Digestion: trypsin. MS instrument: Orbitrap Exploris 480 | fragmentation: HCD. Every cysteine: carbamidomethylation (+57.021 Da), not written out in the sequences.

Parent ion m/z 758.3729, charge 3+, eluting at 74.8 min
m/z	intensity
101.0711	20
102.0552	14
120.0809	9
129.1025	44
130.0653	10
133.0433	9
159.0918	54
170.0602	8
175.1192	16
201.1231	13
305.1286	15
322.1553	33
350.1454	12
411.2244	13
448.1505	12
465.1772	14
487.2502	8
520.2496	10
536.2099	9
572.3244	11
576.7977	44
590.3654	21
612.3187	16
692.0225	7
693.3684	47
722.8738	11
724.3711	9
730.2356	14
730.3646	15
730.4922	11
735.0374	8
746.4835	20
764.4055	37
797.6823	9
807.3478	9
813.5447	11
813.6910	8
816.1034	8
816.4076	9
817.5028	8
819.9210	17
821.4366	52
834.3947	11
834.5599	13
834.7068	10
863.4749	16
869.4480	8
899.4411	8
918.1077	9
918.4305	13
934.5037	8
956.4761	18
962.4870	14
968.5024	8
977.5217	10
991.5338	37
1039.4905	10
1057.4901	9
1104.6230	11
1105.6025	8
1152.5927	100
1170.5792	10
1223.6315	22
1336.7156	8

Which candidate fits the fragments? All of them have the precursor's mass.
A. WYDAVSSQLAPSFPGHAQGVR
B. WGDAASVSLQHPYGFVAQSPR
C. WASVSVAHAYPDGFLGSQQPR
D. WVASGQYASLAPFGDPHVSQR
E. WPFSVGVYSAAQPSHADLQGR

A; WYDAVSSQLAPSFPGHAQGVR. Series b and y, matched ions: 15 for A, 1 for B, 1 for C, 1 for D and 1 for E.

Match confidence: 0.99
Ions assigned:
1152.5927  y11
159.0918  imm W
821.4366  y8
576.7977  y11(2+)
322.1553  a2
1223.6315  y12
101.0711  imm Q
819.9210  y16(2+)
612.3187  y12(2+)
175.1192  y1
465.1772  b3
962.4870  y19(2+)
411.2244  y8(2+)
350.1454  b2
120.0809  imm F
536.2099  b4
968.5024  y9
869.4480  y17(2+)
1336.7156  y13